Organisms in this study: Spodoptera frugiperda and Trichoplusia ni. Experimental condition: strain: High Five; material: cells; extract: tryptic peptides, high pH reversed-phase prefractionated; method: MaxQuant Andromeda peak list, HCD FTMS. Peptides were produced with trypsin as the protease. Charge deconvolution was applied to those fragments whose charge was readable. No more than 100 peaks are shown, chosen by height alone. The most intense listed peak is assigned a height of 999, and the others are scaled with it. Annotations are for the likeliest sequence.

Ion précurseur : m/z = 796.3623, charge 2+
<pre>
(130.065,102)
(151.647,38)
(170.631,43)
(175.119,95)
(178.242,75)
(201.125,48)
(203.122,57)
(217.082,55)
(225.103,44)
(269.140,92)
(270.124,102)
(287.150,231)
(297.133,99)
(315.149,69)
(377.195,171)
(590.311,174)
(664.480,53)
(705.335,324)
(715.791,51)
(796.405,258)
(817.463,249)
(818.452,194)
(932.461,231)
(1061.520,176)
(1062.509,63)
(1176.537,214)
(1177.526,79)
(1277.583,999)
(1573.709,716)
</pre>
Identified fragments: 175.119 (y1 +R), 377.195 (y3 +AM), 590.311 (y5 +NV), 705.335 (y6 +D), 932.461 (y8 +NI), 1061.520 (y9 +E), 1176.537 (y10 +D), 1277.583 (y11 +T), 315.149 (b2 +QW), 297.133 (b2-H2O), 287.150 (a2), 217.082 (internal-TD)
Sequence: QWTDENIDNVAMR
P(correct): 99%
Alternatives: -
PTMs: none
Precursor mass error: +0.2 ppm
Cleavages seen: 8 of 12
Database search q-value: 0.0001
Protein: Dynein heavy chain, cytoplasmic (LOC113503403, A0A7E5WLB6)
Protein's organism: Trichoplusia ni
Observed mass: 1590.710 Da